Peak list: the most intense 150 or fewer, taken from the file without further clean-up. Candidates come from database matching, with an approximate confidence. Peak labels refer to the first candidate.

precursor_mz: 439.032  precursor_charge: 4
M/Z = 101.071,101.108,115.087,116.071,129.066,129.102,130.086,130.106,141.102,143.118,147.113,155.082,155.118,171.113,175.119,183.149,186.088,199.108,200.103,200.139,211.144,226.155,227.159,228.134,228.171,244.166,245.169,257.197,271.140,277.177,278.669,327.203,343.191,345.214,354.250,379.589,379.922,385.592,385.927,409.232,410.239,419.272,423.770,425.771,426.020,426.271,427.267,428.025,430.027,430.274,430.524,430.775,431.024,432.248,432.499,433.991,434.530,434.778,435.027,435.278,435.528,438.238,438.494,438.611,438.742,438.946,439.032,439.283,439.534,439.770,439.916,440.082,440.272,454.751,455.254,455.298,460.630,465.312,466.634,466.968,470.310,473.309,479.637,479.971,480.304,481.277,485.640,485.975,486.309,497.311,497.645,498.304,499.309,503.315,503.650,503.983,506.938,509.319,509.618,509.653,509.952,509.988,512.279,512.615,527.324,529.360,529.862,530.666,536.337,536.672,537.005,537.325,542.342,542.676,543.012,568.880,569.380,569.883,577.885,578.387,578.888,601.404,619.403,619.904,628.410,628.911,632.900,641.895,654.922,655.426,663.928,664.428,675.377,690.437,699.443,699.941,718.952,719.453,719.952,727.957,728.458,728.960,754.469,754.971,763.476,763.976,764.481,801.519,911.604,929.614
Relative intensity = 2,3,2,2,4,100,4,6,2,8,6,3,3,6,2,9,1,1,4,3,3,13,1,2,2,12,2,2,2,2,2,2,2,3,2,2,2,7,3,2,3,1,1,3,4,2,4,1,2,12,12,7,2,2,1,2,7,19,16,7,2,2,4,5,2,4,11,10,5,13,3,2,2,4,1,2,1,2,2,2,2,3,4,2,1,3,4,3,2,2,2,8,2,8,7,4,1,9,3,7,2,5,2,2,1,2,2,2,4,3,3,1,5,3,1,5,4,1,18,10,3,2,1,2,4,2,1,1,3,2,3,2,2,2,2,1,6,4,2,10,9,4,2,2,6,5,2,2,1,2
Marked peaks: 147.113: y1+ +K, 244.166: y2+ +P, 345.214: y3+ +T, 473.309: y4+ +K, 601.404: y5+ +K, 801.519: y7+ +SI, 929.614: y8+ +K, 465.312: y8++, 529.360: y9++ +K, 577.885: y10++ +P, 385.592: y10+++, 628.410: y11++ +T, 419.272: y11+++, 663.928: y12++ +A, 699.443: y13++ +A, 466.634: y13+++, 727.957: y14++ +G, 485.640: y14+++, 763.476: y15++ +A, 509.319: y15+++, 542.342: y16+++ +V, 228.171: b2+ +KV, 427.267: b5+ +AGA, 498.304: b6+ +A, 470.310: b14+++, 536.337: b16+++ +TP, 129.102: y1-H2O+, 130.086: y1-NH3+, 226.155: y2-H2O+, 327.203: y3-H2O+, 455.298: y4-H2O+, 911.604: y8-H2O+, 568.880: y10-H2O++, 619.403: y11-H2O++, 654.922: y12-H2O++, 690.437: y13-H2O++, 718.952: y14-H2O++, 754.469: y15-H2O++, 211.144: b2-NH3+, 141.102: b3-H2O++, 410.239: b5-NH3+, 481.277: b6-NH3+, 101.108: a1+, 434.530: precursor-H2O++++, 434.778: precursor-NH3++++, 439.032: precursor++++, 101.071: int AG-CO, 129.066: int AG, 143.118: int VA-CO, 171.113: int VA, 199.108: int TP, 200.103: int AGA, 228.134: int VAG, 257.197: int KK, 271.140: int AGAA, 354.250: int PKK, 130.106: y1-H2O+ isotope, 227.159: y2-H2O+ isotope, 245.169: y2+ isotope, 385.927: y10+++ isotope, 435.027: precursor-NH3++++ isotope, 435.278: precursor-NH3++++ 2nd isotope, 435.528: precursor-NH3++++ 3rd isotope, 439.283: precursor++++ isotope, 439.534: precursor++++ 2nd isotope, 466.968: y13+++ isotope, 485.975: y14+++ isotope, 486.309: y14+++ 2nd isotope, 499.309: b6+ isotope, 509.653: y15+++ isotope, 509.988: y15+++ 2nd isotope, 529.862: y9++ isotope, 536.672: b16+++ isotope, 537.005: b16+++ 2nd isotope, 542.676: y16+++ isotope, 543.012: y16+++ 2nd isotope, 569.380: y10-H2O++ isotope, 569.883: y10-H2O++ 2nd isotope, 578.387: y10++ isotope, 578.888: y10++ 2nd isotope, 619.904: y11-H2O++ isotope, 628.911: y11++ isotope, 655.426: y12-H2O++ isotope, 664.428: y12++ isotope, 699.941: y13++ isotope, 719.453: y14-H2O++ isotope, 719.952: y14-H2O++ 2nd isotope, 728.458: y14++ isotope, 728.960: y14++ 2nd isotope, 754.971: y15-H2O++ isotope, 763.976: y15++ isotope, 764.481: y15++ 2nd isotope
Call: KVAGAATPKKSIKKTPK
Probability correct: 99%
PTMs: none
Monoisotopic mass: 1752.0985 Da
Bond coverage: 15 of 16
Residues whose order the peaks leave open: S11-I12

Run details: Taxon: Homo sapiens. Recorded for this sample: strain: K562; material: nuclear fraction; extract: total protein; method: nanoLC-MS/MS Q Exactive Plus, data-dependent; fraction: unfractionated. Protease: trypsin. These are HCD spectra.